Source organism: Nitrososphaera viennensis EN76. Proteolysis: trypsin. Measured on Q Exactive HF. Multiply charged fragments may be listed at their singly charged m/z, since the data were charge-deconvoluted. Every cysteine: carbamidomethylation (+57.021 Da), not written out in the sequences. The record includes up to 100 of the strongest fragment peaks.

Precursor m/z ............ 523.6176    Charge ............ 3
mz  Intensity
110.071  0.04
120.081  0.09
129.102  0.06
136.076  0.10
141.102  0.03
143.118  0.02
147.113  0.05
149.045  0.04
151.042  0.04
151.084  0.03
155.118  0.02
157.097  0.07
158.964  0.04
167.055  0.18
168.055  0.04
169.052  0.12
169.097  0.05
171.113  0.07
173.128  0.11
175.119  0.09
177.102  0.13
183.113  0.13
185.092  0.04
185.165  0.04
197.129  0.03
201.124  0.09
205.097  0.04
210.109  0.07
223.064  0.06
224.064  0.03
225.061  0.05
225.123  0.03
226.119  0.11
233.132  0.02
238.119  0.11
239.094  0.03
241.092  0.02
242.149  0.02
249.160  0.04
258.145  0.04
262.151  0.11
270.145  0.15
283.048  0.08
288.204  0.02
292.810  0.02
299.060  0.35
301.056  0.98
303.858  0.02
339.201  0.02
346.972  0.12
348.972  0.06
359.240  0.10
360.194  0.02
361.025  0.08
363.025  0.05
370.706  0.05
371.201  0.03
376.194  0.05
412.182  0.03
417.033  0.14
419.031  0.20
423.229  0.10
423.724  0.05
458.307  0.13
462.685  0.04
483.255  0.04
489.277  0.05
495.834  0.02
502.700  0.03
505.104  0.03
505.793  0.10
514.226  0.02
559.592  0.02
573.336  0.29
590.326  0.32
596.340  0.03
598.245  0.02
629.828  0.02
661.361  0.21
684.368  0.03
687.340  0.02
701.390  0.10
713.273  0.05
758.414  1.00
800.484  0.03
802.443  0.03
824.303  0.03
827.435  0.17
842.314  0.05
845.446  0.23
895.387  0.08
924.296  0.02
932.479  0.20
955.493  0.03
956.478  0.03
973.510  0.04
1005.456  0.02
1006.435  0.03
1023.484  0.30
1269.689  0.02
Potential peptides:
1. LGSPQLGNTQDVALR [90%]
Theoretical neutral mass: 1567.8318 Da | Precursor mass error: -0.5 ppm | Intensity explained: 12% | Measured neutral mass: 1567.831 Da | Order taken from the database: L1-G2, P4-Q5, G7-N8
Interpreted peaks: [(175.12, "y1"), (288.20, "y2"), (359.24, "y3"), (458.31, "y4"), (573.34, "y5"), (701.39, "y6"), (802.44, "y7"), (973.51, "y9"), (171.11, "b2"), (258.15, "b3"), (483.26, "b5"), (596.34, "b6"), (684.37, "y6-NH3"), (955.49, "y9-H2O"), (956.48, "y9-NH3"), (143.12, "a2")]